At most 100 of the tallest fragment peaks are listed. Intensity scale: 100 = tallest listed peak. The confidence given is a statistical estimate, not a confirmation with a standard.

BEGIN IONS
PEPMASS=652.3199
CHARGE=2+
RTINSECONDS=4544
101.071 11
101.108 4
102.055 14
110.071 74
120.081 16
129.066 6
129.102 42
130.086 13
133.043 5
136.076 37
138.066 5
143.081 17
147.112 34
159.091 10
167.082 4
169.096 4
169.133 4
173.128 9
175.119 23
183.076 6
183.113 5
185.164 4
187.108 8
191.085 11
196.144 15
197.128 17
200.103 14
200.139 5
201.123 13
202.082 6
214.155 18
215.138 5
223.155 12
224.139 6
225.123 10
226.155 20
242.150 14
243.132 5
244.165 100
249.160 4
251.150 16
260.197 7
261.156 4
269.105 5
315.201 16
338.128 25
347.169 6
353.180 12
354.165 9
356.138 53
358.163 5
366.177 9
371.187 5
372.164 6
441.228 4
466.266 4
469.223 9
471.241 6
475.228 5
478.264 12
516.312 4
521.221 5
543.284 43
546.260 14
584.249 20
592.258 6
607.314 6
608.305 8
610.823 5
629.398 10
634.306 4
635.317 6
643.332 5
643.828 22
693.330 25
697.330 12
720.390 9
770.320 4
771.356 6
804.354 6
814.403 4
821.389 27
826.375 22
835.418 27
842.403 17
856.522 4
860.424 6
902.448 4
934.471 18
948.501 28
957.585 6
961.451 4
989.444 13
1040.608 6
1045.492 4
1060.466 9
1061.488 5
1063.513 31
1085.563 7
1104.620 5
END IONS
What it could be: {"SMHLDIEYAPK": "99%"}
Molecular formula: C58H90N14O18S
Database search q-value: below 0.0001
Source protein: Neural cell adhesion molecule 2 (Ncam2, O35136)
Position in protein: 392-402
Protein's organism: Mus musculus
Ion assignments:
mz,ion
101.108,immonium K
102.055,immonium E
110.071,immonium H
129.102,y1-H2O
130.086,y1-NH3
136.076,immonium Y
147.112,y1
169.096,internal AP
191.085,a2
215.138,internal IE-CO
223.155,internal HL-CO
225.123,internal IE-H2O
226.155,y2-H2O
243.132,internal IE
244.165,y2
251.150,internal HL
269.105,internal MH
315.201,y3
338.128,b3-H2O
356.138,b3
358.163,internal DIE
366.177,internal HLD
441.228,a4
469.223,b4
471.241,internal LDIE
478.264,y4
521.221,internal DIEY
543.284,y9 2+
584.249,b5
607.314,y5
697.330,b6
720.390,y6
826.375,b7
835.418,y7
948.501,y8
989.444,b8
1060.466,b9
1085.563,y9

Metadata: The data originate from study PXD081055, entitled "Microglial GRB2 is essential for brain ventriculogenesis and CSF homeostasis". The sample was prepared from Mus musculus. Sample conditions: material: whole brain; genotype: wild type (Grb2 fl/fl control). Proteins were subjected to digestion with trypsin. The instrument in this experiment was Q Exactive Plus; ions were fragmented by HCD.